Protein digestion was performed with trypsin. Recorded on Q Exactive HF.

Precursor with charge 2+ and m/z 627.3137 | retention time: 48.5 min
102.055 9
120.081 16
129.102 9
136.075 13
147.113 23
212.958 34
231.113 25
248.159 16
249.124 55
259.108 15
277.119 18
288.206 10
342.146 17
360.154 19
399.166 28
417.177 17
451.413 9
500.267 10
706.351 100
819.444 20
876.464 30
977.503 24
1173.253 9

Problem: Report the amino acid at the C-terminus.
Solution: Lysine [K].

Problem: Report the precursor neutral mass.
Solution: 1252.613 Da, where the mass equals 2 times (m/z − 1.00728).

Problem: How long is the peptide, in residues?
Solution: 11 residues in total.

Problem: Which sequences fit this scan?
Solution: EFTGLGNC(+71.04)ITK (99%)

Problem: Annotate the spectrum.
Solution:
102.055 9 a1
120.081 16 immonium F
129.102 9 y1-18
136.075 13 unassigned
147.113 23 y1
212.958 34 unassigned
231.113 25 unassigned
248.159 16 y2
249.124 55 a2
259.108 15 b2-18
277.119 18 b2
288.206 10 unassigned
342.146 17 unassigned
360.154 19 b3-18
399.166 28 unassigned
417.177 17 b4-18
451.413 9 unassigned
500.267 10 unassigned
706.351 100 y6
819.444 20 y7
876.464 30 y8
977.503 24 y9
1173.253 9 unassigned

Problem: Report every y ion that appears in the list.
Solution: y1, y2, y6, y7, y8 and y9.

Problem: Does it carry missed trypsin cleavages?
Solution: No missed cleavages.

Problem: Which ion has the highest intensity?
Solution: That peak, m/z 706.351, is y6: the last 6 residues (GNCITK), charge 1+.

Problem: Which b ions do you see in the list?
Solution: b2.